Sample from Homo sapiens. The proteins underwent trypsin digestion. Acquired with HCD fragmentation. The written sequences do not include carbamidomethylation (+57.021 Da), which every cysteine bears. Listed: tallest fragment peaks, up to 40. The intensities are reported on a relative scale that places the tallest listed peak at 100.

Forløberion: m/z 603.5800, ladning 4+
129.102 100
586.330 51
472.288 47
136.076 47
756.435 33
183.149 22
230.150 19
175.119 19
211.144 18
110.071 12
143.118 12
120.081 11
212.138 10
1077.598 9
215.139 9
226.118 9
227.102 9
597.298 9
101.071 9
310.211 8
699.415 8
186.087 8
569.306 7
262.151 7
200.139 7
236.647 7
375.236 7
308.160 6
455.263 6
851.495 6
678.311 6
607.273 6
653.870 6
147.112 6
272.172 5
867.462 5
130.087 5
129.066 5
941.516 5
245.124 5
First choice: TKPIVKPQTSPEYGQGINPISR via the M+1 peak
Certainty: 60%
Other candidates: TKPIVKPQ[+0.9840]TSPEYGQGINPISR (20%); TKPIVKPQTSPEYGQ[+0.9840]GINPISR (5%)
Precursor neutral mass: 2410.291 Da (M+1 peak)
Assignments for the leading candidate:
- 101.071: immonium Q
- 136.076: immonium Y
- 175.119: y1
- 183.149: PI-CO internal
- 186.087: GQ internal
- 211.144: PI internal
- 212.138: b2-H2O
- 226.118: PQ internal
- 227.102: PE internal
- 230.150: b2
- 236.647: y4++
- 245.124: y2-NH3
- 262.151: y2
- 310.211: PIV internal
- 375.236: y3
- 455.263: y4-NH3
- 472.288: y4
- 569.306: y5-NH3
- 586.330: y5
- 653.870: b12++
- 699.415: y6
- 756.435: y7
- 867.462: y8-NH3
- 941.516: y9